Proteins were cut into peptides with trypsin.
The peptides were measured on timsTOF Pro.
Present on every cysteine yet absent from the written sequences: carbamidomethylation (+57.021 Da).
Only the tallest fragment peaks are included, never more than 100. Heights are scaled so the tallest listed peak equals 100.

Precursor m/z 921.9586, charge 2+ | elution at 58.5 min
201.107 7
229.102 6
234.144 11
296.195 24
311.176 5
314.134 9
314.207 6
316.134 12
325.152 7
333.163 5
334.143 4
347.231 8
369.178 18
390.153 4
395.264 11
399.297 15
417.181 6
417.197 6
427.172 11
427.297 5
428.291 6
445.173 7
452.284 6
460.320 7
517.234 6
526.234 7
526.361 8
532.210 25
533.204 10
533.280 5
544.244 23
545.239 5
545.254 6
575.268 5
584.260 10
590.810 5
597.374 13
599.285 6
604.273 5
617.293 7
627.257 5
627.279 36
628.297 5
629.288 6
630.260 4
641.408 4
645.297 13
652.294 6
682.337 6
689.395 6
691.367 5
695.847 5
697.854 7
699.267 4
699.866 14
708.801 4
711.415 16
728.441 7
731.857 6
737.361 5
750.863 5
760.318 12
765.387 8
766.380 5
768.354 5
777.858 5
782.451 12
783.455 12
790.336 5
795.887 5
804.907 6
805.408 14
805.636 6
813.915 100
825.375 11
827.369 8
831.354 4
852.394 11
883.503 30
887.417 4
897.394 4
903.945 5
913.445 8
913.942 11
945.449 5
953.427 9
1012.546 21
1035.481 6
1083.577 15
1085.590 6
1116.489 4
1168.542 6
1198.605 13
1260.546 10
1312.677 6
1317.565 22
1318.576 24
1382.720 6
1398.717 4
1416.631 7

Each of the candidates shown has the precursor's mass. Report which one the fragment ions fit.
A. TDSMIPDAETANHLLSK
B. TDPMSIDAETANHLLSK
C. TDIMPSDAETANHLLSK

The peptide is TDPMSIDAETANHLLSK (B). Matched b and y fragment ions: 14 for A, 20 for B and 14 for C.

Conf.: high
Identified fragments: internal-PM-CO 201.107, internal-PM 229.102, y2 234.144, internal-LLS-H2O 296.195, b3 314.134, internal-LLS 314.207, internal-PMS 316.134, y3 347.231, a4 417.181, b4-H2O 427.172, b4 445.173, y4 460.320, b5 532.210, y10-H2O^2 533.280, internal-PMSID 544.244, y11-H2O^2 590.810, y5 597.374, a6 617.293, b6-H2O 627.279, b6 645.297, y13^2 699.866, y6 711.415, b7 760.318, y14^2 765.387, y7 782.451, y7 13C 783.455, y15-H2O^2 804.907, y15-NH3^2 805.408, y15^2 813.915, b8 831.354, y8 883.503, p-NH3^2 913.445, p-NH3^2 13C 913.942, y9 1012.546, y10 1083.577, y11 1198.605, y13 1398.717